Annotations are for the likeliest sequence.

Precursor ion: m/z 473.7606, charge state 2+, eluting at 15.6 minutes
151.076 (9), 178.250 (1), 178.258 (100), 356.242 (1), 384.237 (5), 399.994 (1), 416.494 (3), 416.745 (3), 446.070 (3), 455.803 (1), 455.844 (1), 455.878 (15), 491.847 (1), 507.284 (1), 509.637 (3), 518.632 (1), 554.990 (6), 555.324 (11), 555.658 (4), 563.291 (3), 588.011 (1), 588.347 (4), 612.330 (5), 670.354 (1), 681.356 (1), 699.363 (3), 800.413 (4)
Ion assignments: 356.242 a4, 384.237 b4, 563.291 y5, 612.330 b6, 681.356 b7-H2O, 699.363 b7, 800.413 b8
Possible identities:
1. RGAVPMSTK [highly likely]
Mods: none; Calculated monoisotopic mass: 945.5066 Da; Mass error: +0.1 ppm; Explained intensity: 11%; Source protein: Host cell factor C1 regulator 1 (HCFC1R1, Q9NWW0); Order taken from the database: R1-V4, P5-M6

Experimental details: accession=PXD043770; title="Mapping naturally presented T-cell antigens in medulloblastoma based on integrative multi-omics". Organism of origin: Homo sapiens. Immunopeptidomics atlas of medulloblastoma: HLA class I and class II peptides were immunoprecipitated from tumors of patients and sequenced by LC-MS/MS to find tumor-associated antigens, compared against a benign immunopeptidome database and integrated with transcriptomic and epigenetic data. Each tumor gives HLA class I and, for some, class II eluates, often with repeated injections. The sample: material: brain tumor tissue; clinical group: medulloblastoma; extract: HLA class I immunoprecipitation (W6/32). Digestion protocol: none (no protease). Instrument = Orbitrap Fusion Lumos; fragmentation = CID.